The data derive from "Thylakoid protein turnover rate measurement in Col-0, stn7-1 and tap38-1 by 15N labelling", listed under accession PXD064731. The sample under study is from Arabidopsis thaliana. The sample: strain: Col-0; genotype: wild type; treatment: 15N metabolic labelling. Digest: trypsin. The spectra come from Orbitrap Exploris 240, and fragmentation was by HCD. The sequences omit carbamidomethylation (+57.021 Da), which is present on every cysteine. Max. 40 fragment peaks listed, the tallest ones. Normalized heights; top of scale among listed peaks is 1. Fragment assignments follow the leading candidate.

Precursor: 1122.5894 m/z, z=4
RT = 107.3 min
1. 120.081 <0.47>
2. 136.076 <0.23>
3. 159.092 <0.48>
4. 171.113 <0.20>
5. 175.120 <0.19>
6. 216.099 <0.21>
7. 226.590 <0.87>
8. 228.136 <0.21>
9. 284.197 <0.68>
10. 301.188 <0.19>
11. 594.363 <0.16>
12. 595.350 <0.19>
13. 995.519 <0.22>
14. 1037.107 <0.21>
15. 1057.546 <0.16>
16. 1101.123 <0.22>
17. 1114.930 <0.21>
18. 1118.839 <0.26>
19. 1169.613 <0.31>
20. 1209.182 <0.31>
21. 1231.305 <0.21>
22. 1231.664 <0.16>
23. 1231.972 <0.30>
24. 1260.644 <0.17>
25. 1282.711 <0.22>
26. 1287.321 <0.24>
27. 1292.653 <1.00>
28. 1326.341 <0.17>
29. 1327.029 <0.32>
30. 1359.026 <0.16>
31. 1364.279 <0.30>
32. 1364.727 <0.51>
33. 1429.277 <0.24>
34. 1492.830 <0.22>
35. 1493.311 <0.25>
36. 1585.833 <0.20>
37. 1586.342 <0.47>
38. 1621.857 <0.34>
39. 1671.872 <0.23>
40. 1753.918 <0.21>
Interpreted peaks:
imm(F): 120.081
imm(Y): 136.076
imm(W): 159.092
b2+: 171.113
y1+: 175.120
int(NT): 216.099
int(LN): 228.136
b3+: 284.197
b6-H2O+: 594.363
b6-NH3+: 595.350
y25+++: 995.519
y18++: 1037.107
y27+++: 1057.546
y19++: 1101.123
y29+++: 1114.930
y21++: 1209.182
y31+++: 1231.305
y22++: 1282.711
y33+++: 1292.653
y34+++: 1326.341
y27++: 1585.833
y27++ iso1: 1586.342
y29++: 1671.872
Best match: IGILNTPSWYTAGEQEYFTDKTTLFVVELILIGWAEGRR (highly likely, 90%)
Theoretical neutral mass: 4486.3213 Da | Precursor mass error: +1.6 ppm | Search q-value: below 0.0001 | Measured neutral mass: 4486.328 Da | Order not shown by the fragments: I1-G2, L4-N5, P7-S8, W9-Y10, T11-A12, G13-E14, Q15-Y17, T19-D20, T22-R38